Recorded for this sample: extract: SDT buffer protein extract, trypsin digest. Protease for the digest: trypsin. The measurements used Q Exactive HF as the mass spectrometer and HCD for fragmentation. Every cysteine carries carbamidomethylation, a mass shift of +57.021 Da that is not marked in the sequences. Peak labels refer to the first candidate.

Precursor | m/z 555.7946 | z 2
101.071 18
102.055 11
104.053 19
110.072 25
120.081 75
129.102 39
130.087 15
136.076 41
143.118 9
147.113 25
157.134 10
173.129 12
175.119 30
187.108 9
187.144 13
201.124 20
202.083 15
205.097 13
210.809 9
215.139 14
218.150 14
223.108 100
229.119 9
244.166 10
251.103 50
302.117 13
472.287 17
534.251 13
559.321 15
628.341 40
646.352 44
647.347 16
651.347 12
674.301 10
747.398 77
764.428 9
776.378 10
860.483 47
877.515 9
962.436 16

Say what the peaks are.
y1 +K (147.113), y6 (559.321), y7 +S (646.352), y8 +T (747.398), y9 +L (860.483), b2 +YS (251.103), y1-18 (129.102), y1-17 (130.087), y7-18 (628.341), b5-18 (534.251), a2 (223.108), internal SL-28 (173.129), internal SV (187.108), internal LT-28 (187.144), internal SL (201.124), internal LT (215.139), immonium Q (101.071), immonium Y (136.076)

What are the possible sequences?
YSLTSVGGAQK [high]

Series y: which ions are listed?
y1, y6, y7, y8 and y9.

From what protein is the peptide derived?
Translin-associated factor X-interacting protein 1-like (LOC116297821, A0A6P8I067, Actinia tenebrosa), residues 33 to 43.

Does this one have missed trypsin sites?
Zero missed sites.

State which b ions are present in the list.
b2.